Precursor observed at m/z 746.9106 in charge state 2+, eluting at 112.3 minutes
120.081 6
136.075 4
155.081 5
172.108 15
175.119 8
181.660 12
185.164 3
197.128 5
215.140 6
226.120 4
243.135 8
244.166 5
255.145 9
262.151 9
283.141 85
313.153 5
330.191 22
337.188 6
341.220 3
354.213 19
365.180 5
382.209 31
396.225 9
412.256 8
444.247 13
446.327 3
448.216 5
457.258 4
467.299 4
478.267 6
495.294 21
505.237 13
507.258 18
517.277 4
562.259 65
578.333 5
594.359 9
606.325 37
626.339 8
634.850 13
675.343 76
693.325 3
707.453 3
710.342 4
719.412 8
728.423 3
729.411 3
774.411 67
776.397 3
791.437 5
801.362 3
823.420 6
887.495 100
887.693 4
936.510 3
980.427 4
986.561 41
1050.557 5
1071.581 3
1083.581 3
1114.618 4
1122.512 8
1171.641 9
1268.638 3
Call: [-17.0265]-QLPGQVLVLGGGESR
Confidence in the match: 99%
PTMs: cyclisation to pyroglutamate on the N-terminus; Formula: C65H109N19O21; Calculated monoisotopic mass: 1491.8045 Da; Bond coverage: 12 of 14; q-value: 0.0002; Source protein: Possible bifunctional enzyme long-chain acyl-CoA synthase and lipase (Rv1683, O33185); Location: 558-572; Species: Mycobacterium tuberculosis
Peak labels: 155.081 internal-PG | 175.119 y1 | 197.128 a2 | 262.151 y2 | 283.141 internal-PGQ | 341.220 internal-QVL | 382.209 internal-PGQV | 396.225 internal-LPGQ | 444.247 y9²⁺ | 448.216 y4 | 495.294 internal-PGQVL | 505.237 y5 | 507.258 b5 | 562.259 y6 | 578.333 a6 | 594.359 internal-PGQVLV | 606.325 b6 | 626.339 y13-NH3²⁺ | 634.850 y13²⁺ | 675.343 y7 | 719.412 b7 | 774.411 y8 | 887.495 y9 | 986.561 y10 | 1114.618 y11 | 1171.641 y12

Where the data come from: The material is from Mycobacterium tuberculosis H37Rv. The peptides come from proteins digested with trypsin. The mass spectrometer used for acquisition was Orbitrap Eclipse.